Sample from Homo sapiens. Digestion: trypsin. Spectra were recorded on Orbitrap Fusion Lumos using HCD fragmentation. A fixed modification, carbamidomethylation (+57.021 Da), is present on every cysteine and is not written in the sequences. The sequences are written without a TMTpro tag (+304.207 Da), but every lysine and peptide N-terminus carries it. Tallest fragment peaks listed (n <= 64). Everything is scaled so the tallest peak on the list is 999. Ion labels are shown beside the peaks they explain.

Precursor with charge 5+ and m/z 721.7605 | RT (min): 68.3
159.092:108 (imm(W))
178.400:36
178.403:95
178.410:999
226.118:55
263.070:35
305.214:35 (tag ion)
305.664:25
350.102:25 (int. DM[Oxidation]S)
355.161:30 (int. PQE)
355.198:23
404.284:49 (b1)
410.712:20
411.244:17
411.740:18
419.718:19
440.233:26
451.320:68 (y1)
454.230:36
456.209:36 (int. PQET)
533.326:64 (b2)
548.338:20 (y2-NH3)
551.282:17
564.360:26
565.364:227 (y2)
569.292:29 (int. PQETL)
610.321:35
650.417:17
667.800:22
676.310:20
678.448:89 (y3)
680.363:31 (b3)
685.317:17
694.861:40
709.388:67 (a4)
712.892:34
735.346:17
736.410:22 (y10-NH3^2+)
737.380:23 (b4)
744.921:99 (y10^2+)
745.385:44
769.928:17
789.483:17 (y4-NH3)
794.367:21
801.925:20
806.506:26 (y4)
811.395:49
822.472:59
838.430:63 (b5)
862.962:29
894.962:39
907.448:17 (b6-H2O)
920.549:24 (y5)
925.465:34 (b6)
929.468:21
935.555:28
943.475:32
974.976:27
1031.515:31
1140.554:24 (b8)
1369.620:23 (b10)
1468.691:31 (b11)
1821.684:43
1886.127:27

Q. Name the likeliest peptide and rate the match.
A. VEM[Oxidation]GTSSQNDVDM[Oxidation]SWIPQETLNQINK
Confidence: 99%